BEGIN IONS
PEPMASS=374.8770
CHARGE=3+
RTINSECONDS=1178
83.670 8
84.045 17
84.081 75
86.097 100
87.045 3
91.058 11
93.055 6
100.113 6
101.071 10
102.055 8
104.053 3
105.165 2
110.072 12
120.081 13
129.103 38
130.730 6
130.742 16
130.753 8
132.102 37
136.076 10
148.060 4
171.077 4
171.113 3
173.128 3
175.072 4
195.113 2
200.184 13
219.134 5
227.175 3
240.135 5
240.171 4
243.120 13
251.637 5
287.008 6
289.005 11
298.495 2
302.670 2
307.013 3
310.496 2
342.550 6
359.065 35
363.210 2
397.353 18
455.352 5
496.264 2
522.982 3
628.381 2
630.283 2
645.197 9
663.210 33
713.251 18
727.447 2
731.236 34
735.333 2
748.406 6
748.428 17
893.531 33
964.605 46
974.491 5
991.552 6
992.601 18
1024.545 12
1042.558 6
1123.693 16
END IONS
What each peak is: y1 = 132.102, y2 = 219.134, y5++ = 302.670, b2++ = 129.103, b8++ = 496.264, b2-NH3 = 240.171, b4-NH3++ = 251.637, b8-NH3 = 974.491, immonium E-H2O = 84.045, immonium K-NH3 = 84.081, immonium L/I = 86.097, immonium Q = 101.071, immonium E = 102.055, immonium F = 120.081
Likeliest peptide: KKFDEKQSL
Reliability: 95%
Elemental formula: C50H83N13O16
Calculated monoisotopic mass: 1121.6081 Da
Error: +1.0 ppm
Bonds covered: 4 of 8
Source protein: Protein HEXIM1 (HEXIM1, O94992)
Organism: Homo sapiens
Precursor neutral mass: 1121.609 Da
Order not shown by the fragments: F3-D4, E5-Q7

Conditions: The biological source of the sample is Homo sapiens. Experimental condition: material: lung tumor tissue; clinical group: non-small cell lung carcinoma; extract: MHC class I immunoprecipitation (W6/32), eluted peptides. The peptides under study were measured in the absence of a protease digestion step. MS used: orbitrap.